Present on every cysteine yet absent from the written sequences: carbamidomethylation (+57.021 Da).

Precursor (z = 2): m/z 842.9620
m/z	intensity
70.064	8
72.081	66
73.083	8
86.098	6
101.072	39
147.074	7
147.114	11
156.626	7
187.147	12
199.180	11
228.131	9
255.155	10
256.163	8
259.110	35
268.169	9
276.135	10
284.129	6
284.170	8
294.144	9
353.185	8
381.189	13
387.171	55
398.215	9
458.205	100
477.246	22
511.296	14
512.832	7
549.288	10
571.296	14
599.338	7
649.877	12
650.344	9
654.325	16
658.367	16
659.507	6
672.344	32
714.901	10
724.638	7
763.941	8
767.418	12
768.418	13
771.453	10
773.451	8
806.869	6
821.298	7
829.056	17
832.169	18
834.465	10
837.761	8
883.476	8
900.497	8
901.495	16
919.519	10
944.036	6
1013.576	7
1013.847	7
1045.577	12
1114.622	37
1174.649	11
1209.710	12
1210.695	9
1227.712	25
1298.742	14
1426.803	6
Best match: (fo)-MVQAITLEIFLNHK
Certainty: strong, 90%
Calculated mass: 1683.9018 Da
Precursor neutral mass: 1683.909 Da
Residues whose order the peaks leave open: M1-V2
Fragment matches: 147.114 = y1; 284.170 = y2; 398.215 = y3; 511.296 = y4; 658.367 = y5; 771.453 = y6; 900.497 = y7; 1013.576 = y8; 1114.622 = y9; 1227.712 = y10; 1298.742 = y11; 649.877 = y11++; 1426.803 = y12; 259.110 = b2; 387.171 = b3; 458.205 = b4; 571.296 = b5; 672.344 = b6; 381.189 = y3-NH3; 883.476 = y7-NH3; 1209.710 = y10-H2O; 1210.695 = y10-NH3; 654.325 = b6-H2O; 767.418 = b7-H2O; 72.081 = Imm-V; 86.098 = Imm-L/I; 101.072 = Imm-Q; 73.083 = Imm-V isotope

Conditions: The proteins were cleaved with trypsin. Frag. method: CID.